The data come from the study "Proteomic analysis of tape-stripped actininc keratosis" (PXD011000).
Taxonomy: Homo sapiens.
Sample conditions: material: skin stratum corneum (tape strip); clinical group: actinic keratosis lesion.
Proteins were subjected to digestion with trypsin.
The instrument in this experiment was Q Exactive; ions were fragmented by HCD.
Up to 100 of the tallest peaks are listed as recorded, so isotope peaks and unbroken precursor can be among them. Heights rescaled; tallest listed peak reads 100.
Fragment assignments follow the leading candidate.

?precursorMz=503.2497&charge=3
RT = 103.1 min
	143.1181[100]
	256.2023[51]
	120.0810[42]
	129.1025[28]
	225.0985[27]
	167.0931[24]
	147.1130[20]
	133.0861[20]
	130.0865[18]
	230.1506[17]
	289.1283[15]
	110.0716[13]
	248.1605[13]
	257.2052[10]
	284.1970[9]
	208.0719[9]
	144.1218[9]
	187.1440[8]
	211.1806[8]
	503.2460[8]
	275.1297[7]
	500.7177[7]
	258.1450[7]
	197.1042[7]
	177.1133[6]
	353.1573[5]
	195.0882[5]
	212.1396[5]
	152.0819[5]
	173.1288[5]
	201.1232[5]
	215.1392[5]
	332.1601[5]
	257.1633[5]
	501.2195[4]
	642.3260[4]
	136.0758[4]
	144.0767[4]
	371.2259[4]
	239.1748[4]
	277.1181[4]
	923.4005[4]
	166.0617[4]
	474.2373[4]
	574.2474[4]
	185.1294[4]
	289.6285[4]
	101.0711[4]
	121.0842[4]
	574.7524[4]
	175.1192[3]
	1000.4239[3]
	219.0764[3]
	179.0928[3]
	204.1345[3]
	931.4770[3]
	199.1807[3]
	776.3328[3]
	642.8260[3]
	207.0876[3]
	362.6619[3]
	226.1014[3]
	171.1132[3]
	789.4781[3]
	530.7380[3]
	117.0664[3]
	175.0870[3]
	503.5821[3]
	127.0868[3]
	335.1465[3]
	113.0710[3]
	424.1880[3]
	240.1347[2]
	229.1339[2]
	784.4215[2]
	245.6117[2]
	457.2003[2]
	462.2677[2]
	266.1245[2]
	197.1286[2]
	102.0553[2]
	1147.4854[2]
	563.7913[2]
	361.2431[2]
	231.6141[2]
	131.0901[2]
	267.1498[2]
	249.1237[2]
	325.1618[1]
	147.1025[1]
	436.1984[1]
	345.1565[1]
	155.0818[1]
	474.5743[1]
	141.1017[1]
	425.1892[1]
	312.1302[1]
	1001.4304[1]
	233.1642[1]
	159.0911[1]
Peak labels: 147.11 [y1] | 248.16 [y2] | 361.24 [y3] | 784.42 [y6] | 931.48 [y7] | 642.33 [y10^2] | 474.24 [y11^3] | 225.10 [b2] | 312.13 [b3] | 289.13 [b5^2] | 362.66 [b6^2] | 436.20 [b7^2] | 1000.42 [b8] | 500.72 [b8^2] | 1147.49 [b9] | 574.25 [b9^2] | 129.10 [y1-H2O] | 130.09 [y1-NH3] | 230.15 [y2-H2O] | 207.09 [b2-H2O] | 197.10 [a2] | 503.25 [precursor^3] | 335.15 [internal-SAH[Carbamidomethyl]-H2O] | 353.16 [internal-SAH[Carbamidomethyl]] | 424.19 [internal-FFE] | 102.06 [Imm-E] | 110.07 [Imm-H] | 120.08 [Imm-F] | 121.08 [Imm-F iso1] | 131.09 [y1-NH3 iso1] | 226.10 [b2 iso1] | 289.63 [b5^2 iso1] | 425.19 [internal-FFE iso1] | 474.57 [y11^3 iso1] | 501.22 [b8^2 iso1] | 503.58 [precursor^3 iso1] | 574.75 [b9^2 iso1] | 642.83 [y10^2 iso1] | 1001.43 [b8 iso1]
Likeliest peptide: SHSAH[Carbamidomethyl]FFEFLTK
Match confidence: more likely than not, 75%
Also possible: something unlisted - less likely, 25%
Neutral mass: 1506.727 Da